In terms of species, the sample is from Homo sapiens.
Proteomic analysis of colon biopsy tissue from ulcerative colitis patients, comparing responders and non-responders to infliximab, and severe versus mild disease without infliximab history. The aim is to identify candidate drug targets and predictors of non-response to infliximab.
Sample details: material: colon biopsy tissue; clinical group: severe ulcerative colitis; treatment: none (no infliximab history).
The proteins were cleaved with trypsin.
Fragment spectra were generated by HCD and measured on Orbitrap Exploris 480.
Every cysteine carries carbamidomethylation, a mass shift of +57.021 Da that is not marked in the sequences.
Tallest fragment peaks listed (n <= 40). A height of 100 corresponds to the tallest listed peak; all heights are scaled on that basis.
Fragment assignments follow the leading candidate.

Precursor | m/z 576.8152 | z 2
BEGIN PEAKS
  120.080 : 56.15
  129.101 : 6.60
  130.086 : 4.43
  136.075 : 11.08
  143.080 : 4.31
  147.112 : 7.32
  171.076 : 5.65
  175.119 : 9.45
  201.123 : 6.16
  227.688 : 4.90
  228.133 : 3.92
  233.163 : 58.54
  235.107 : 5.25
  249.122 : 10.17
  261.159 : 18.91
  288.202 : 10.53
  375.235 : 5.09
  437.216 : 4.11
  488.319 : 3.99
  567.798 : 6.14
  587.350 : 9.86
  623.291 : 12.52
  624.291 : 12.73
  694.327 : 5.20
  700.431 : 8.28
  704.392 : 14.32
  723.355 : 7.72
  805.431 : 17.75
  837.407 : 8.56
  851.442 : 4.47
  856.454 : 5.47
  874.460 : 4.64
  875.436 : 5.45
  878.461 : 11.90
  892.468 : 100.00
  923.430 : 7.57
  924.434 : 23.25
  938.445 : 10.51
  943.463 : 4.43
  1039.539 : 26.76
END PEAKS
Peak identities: y1 +R 175.119 | y3 +LS 375.235 | y4 +L 488.319 | y6 +ES 704.392 | y7 +T 805.431 | y8 +S 892.468 | y9 +F 1039.539 | b2 +IF 261.159 | y8-H2O 874.460 | y8-NH3 875.436 | a2 233.163 | internal SL 201.123 | internal FS 235.107 | imm. F 120.080
Best hit: IFSTESLLSR
ID confidence: confident
Theoretical neutral mass: 1151.6186 Da; Error: -2.4 ppm; Intensity explained: 61%; Bonds covered: 7 of 9; Species: Homo sapiens; Observed mass: 1151.616 Da; Residues whose order the peaks leave open: E5-S6, L8-S9
Another precursor seems to contribute: GGISNVWFDR (2+, m/z 575.78): b3 228.133 | y3 437.216 | y4 623.291 | y7 923.430